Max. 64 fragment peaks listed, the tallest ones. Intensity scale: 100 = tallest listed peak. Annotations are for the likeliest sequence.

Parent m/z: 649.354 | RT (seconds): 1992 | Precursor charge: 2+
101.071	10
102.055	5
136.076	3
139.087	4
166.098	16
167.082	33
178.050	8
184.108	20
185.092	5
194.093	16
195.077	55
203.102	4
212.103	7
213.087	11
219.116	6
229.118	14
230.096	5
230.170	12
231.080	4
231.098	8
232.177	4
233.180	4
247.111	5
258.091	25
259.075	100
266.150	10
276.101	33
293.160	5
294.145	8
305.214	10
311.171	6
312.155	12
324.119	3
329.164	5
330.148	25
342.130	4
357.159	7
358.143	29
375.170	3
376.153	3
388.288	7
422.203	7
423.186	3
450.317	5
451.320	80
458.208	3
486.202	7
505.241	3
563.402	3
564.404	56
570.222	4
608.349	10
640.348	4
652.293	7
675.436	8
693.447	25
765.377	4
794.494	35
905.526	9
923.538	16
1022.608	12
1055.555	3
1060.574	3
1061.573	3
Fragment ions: {"a1": 101.071, "imm. E": 102.055, "int ET-CO": 203.102, "b2-CH4SO": 212.103, "int ET-H2O": 213.087, "int M(ox)V-CO": 219.116, "int VE": 229.118, "int ET": 231.098, "int M(ox)V": 247.111, "b2-H2O": 258.091, "b2-NH3": 259.075, "b2": 276.101, "whole tag": 305.214, "b3-CH4SO": 311.171, "b3-H2O": 357.159, "b3-NH3": 358.143, "b3": 375.170, "int M(ox)VE": 376.153, "y1": 451.320, "b4-H2O": 486.202, "y2": 564.404, "parent-H2O^2": 640.348, "y3-H2O": 675.436, "y3": 693.447, "y4": 794.494, "y5-H2O": 905.526, "y5": 923.538, "y6": 1022.608}
Matches:
1) QM(ox)VETELK(tmtpro), 0.99
PTMs: oxidation on M2 and a TMTpro tag on K8; Chemical formula: C49[13C]7H97N11[15N]2O19S; Calculated mass: 1296.6920 Da; Explained intensity: 62%; Bond coverage: 6 of 7; Protein: 14-3-3 protein epsilon (YWHAE, P62258); Residues: 87-94; Taxon: Homo sapiens; Measured neutral mass: 1296.693 Da; Stretches of unproven order: Q1-M2

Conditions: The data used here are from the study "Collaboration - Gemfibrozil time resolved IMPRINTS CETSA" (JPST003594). Sample origin: Homo sapiens. Conditions of this sample: strain: PC3; fraction: 17. Protease: trypsin. Tandem mass spectra were obtained on Q Exactive by means of HCD fragmentation.